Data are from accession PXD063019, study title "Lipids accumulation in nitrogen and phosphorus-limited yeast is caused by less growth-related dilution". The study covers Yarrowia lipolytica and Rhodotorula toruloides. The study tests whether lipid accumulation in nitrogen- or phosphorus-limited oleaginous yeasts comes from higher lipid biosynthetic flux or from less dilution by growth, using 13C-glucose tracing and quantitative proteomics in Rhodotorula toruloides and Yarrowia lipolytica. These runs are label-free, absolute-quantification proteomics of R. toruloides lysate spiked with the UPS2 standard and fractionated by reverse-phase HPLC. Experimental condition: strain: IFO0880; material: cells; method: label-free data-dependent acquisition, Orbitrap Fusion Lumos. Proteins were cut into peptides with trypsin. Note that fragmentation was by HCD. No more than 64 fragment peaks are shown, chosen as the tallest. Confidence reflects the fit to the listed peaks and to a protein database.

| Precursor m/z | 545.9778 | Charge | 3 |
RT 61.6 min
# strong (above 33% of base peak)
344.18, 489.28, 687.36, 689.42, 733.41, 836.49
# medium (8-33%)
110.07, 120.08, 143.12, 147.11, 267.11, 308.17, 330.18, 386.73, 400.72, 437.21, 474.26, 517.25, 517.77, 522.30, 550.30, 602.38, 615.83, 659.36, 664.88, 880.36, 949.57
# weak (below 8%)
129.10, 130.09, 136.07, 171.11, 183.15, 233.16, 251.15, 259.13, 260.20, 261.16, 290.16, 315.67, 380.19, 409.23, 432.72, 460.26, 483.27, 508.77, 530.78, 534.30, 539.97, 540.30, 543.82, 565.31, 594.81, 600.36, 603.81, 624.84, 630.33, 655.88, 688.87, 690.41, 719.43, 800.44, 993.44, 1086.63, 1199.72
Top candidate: AVHEIHIFSLTQIK, probability 99%
Mods: none
Elemental formula: C76H122N20O20
Precursor mass error: -1.7 ppm
Explained intensity: 86%
Bond coverage: 11 of 13
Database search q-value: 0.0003
Observed mass: 1634.912 Da
Peak identities: 110.07 immonium H, 120.08 immonium F, 129.10 y1-H2O+, 130.09 y1-NH3+, 143.12 a2+, 147.11 y1+, 171.11 b2+, 233.16 IF-CO internal, 251.15 IH internal, 260.20 y2+, 261.16 IF internal, 267.11 HE internal, 290.16 b3-H2O+, 308.17 b3+, 344.18 b6++, 380.19 HEI internal, 400.72 b7++, 437.21 b4+, 474.26 b8++, 489.28 y12+++, 508.77 b9-H2O++, 517.25 HEIH internal, 517.77 b9++, 522.30 a5+, 539.97 parent-H2O+++, 540.30 parent-NH3+++, 543.82 y9++, 550.30 b5+, 565.31 b10-H2O++, 600.36 y10++, 602.38 y5+, 615.83 b11-H2O++, 624.84 b11++, 655.88 y11-H2O++, 659.36 a6+, 664.88 y11++, 687.36 b6+, 688.87 b12++, 689.42 y6+, 733.41 y12++, 800.44 b7+, 836.49 y7+, 949.57 y8+, 1086.63 y9+, 1199.72 y10+